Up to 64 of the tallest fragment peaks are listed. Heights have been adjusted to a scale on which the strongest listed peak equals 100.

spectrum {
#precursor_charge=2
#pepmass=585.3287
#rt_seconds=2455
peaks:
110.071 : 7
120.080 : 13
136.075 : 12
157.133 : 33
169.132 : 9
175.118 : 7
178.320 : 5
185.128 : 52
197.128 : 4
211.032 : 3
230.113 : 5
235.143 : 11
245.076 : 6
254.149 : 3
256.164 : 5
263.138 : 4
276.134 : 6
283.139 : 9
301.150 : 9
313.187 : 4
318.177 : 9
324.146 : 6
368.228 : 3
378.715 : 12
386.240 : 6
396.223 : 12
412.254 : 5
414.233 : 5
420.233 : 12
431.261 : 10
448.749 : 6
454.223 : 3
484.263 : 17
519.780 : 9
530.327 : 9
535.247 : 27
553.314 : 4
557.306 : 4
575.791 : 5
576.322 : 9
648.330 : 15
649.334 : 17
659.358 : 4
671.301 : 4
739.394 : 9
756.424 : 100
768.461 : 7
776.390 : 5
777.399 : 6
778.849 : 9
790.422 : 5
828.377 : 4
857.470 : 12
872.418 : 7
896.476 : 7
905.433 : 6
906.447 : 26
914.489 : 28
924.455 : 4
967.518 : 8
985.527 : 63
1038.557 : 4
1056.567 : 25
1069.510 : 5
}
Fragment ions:
318.177 y3 +NGK
431.261 y4 +L
530.327 y5 +V
756.424 y7 +PE
378.715 y7²⁺
857.470 y8 +T
914.489 y9 +G
985.527 y10 +A
1056.567 y11 +A
185.128 b2 +IA
256.164 b3 +A
313.187 b4 +G
414.233 b5 +T
739.394 b8 +PEV
301.150 y3-NH3
420.233 y8-H2O²⁺
896.476 y9-H2O
448.749 y9-H2O²⁺
967.518 y10-H2O
484.263 y10-H2O²⁺
1038.557 y11-H2O
519.780 y11-H2O²⁺
396.223 b5-H2O
157.133 a2
386.240 a5
576.322 p-H2O²⁺
230.113 int(AGT)
Suggested sequence: IAAGTPEVLNGK
Conf.: firm
Alternative assignments: nothing close
Backbone bonds with an ion: 8 of 11 | Precursor neutral mass: 1168.643 Da | Order taken from the database: P6-E7, N10-K12

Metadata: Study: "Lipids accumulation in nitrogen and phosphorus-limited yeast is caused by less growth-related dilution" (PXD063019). Species in the dataset: Yarrowia lipolytica and Rhodotorula toruloides. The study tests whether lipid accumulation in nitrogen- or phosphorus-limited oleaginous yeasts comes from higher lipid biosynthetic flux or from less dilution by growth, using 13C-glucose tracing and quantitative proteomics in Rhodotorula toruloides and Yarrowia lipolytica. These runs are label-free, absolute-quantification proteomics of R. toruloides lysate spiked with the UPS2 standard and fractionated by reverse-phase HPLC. Sample details: strain: IFO0880; material: cells; method: label-free data-dependent acquisition, Orbitrap Fusion Lumos. enzyme=trypsin. How were the ions fragmented? By HCD.